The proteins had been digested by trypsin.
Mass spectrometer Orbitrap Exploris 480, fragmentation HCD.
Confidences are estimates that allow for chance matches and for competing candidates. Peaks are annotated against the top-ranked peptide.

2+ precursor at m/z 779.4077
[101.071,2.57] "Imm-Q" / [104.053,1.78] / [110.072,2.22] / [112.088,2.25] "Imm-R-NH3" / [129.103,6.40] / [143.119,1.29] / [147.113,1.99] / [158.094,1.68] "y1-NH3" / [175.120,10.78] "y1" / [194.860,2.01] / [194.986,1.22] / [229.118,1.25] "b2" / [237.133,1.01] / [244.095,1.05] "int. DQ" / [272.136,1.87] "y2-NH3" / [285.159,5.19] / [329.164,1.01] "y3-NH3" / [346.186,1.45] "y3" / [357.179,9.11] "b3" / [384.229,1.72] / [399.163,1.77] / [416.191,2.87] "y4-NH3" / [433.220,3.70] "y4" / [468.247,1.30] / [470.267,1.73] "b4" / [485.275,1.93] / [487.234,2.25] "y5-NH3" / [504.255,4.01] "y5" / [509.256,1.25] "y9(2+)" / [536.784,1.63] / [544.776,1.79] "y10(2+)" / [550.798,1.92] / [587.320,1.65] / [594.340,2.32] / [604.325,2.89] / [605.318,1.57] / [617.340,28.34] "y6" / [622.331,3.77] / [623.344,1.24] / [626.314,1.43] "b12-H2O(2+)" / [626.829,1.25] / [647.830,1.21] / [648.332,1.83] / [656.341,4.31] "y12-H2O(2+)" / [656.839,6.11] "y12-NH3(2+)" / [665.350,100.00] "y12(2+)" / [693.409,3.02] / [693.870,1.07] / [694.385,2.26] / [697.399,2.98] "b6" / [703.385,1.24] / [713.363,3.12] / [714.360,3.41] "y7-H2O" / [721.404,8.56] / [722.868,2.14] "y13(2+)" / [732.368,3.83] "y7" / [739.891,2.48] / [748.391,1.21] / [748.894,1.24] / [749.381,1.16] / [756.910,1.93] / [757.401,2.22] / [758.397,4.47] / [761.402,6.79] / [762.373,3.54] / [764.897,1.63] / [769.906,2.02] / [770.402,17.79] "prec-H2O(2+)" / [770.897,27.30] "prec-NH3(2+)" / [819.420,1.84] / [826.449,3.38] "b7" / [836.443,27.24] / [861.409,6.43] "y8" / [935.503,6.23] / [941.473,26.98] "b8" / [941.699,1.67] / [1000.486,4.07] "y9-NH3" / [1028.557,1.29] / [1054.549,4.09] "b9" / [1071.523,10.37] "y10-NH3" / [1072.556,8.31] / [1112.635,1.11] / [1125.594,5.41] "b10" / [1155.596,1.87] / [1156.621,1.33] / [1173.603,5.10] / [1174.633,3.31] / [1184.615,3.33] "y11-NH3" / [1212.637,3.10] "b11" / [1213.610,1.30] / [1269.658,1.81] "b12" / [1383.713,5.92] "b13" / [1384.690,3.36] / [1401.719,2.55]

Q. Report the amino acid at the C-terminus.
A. That is arginine (R).

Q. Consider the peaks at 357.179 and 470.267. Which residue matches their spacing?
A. Here the gap is 113.088, a match for leucine or isoleucine (L/I) with its residue mass of 113.084.

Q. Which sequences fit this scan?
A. LDQIAREDIASGNR, probability 99%

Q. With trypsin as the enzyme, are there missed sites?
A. missed=1; after R6.

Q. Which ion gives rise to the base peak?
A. m/z 665.350 is labelled y12(2+), which refers to the last 12 residues (QIAREDIASGNR), charge 2+.

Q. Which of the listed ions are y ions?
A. y1, y3, y4, y5, y6, y7, y8, y9, y10, y12 and y13.

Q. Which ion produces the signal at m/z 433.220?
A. The ion y4 accounts for m/z 433.220: the last 4 residues (SGNR), charge 1+.